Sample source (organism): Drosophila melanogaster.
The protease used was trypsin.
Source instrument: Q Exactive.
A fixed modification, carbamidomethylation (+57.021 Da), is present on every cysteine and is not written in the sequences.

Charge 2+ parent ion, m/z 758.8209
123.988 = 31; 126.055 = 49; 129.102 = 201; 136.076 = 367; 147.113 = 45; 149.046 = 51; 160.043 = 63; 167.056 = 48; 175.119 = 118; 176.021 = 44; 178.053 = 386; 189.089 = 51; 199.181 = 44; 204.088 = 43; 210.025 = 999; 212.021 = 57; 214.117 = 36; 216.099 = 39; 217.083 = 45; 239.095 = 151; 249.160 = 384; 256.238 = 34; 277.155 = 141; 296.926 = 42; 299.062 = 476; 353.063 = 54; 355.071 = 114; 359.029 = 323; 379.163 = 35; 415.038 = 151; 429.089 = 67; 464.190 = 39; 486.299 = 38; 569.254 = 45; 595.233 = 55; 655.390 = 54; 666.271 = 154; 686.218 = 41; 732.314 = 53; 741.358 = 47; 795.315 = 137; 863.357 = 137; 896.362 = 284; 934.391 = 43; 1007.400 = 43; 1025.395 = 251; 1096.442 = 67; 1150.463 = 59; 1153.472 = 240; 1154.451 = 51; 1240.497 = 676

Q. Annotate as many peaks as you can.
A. 175.119 [y1], 464.190 [y3], 595.233 [y4], 666.271 [y5], 795.315 [y6], 896.362 [y7], 1025.395 [y8], 1096.442 [y9], 1153.472 [y10], 1240.497 [y11], 277.155 [b2], 1007.400 [y8-18], 249.160 [a2], 216.099 [internal SGA], 379.163 [internal YSGA], 136.076 [imm(Y)]

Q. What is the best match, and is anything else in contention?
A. {"IYSGAETEAMCER": "near certain, 99%"}

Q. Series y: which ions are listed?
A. y1, y3, y4, y5, y6, y7, y8, y9, y10 and y11.

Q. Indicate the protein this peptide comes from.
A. Miles to go, isoform E (mtgo, B7YZW3), residues 1270 to 1282 (other genes whose proteins hold it: 2).

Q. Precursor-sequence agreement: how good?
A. The mass error is -4.0 ppm, as the calculated m/z is 758.8240.

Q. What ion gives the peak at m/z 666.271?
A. m/z 666.271 is due to y5, that is, the last 5 residues (AMCER), charge 1+.